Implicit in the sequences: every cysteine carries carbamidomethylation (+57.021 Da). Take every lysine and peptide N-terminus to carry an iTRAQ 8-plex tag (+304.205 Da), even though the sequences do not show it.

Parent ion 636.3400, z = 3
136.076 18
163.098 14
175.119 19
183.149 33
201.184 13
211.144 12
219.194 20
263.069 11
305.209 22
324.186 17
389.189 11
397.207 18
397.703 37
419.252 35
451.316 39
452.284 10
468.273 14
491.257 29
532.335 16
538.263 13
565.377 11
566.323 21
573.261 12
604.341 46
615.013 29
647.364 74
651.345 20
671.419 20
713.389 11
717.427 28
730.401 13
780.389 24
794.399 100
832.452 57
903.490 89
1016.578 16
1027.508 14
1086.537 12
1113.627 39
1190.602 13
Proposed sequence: NLDM(+15.99)PLADILSQTR [near certain, 99%]
Modified residues: oxidation on M4; Chemical formula: C74[13C]7H139N22[15N]O27S; Monoisotopic mass: 1906.0137 Da; Matched intensity: 64%; Backbone bonds with an ion: 11 of 13; From protein: CBS domain-containing protein (PHATRDRAFT_44512, B7FUD1); Precursor neutral mass: 1905.998 Da
Assignments: y1 175.12; internal PL-CO 183.15; internal PL 211.14; internal DM(+15.99) 263.07; internal PLAD 397.21; b1 419.25; y4 491.26; b2 532.34; y5 604.34; precursor-CH4SO^3 615.01; b3 647.36; y6 717.43; b4-CH4SO 730.40; b4 794.40; y7 832.45; y8 903.49; y9 1016.58; y10 1113.63; b8 1190.60

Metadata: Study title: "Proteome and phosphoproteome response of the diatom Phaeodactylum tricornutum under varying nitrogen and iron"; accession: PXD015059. The sample was sourced from Phaeodactylum tricornutum. Sample conditions: material: cells. Proteins were proteolysed with trypsin. The instrument used was LTQ Orbitrap Velos.